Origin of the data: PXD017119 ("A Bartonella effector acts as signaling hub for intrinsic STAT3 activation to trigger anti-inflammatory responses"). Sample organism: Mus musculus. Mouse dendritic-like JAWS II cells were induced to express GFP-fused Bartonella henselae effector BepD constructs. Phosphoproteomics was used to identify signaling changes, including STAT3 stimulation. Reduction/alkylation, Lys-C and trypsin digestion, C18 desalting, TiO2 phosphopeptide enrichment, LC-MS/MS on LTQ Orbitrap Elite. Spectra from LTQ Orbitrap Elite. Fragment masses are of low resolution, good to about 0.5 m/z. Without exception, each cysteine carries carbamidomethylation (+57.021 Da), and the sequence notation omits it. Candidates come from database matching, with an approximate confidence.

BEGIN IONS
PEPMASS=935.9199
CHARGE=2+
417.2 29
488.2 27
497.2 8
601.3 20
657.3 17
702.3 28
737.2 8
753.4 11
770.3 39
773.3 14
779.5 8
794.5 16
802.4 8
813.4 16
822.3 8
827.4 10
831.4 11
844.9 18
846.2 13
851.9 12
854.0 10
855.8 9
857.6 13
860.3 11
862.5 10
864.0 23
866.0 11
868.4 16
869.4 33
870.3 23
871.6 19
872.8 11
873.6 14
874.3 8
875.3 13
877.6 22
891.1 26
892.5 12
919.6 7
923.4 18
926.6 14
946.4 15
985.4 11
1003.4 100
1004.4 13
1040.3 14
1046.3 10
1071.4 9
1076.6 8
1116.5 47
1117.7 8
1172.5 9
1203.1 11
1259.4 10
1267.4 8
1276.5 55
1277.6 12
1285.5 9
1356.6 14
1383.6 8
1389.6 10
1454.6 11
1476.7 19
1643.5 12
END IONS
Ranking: {"VQS[Phospho]SLCLGDETLAGGQR": "80%", "VQSS[Phospho]LCLGDETLAGGQR": "20%"}
From protein: Coiled-coil domain-containing protein 88B (Ccdc88b, Q4QRL3)
Peak labels (best match):
ion	m/z
y4	417.2
y5	488.2
b5-H3PO4	497.2
y6	601.3
b6-H3PO4	657.3
y7	702.3
b6-H2O	737.2
b7-H3PO4	770.3
y15-H3PO4++	773.3
y8-H2O or y15-H2O++	813.4
y15++	822.3
b8-H3PO4	827.4
y8	831.4
b7	868.4
y9	946.4
y10-H2O	985.4
y10	1003.4
y10 13C	1004.4
b9	1040.3
b10-H3PO4	1071.4
y11	1116.5
y11 13C	1117.7
b11-H3PO4	1172.5
y12	1276.5
y12 13C	1277.6
b12-H3PO4	1285.5
b13-H3PO4	1356.6
b12	1383.6
y13	1389.6
b13	1454.6
y14	1476.7
y15	1643.5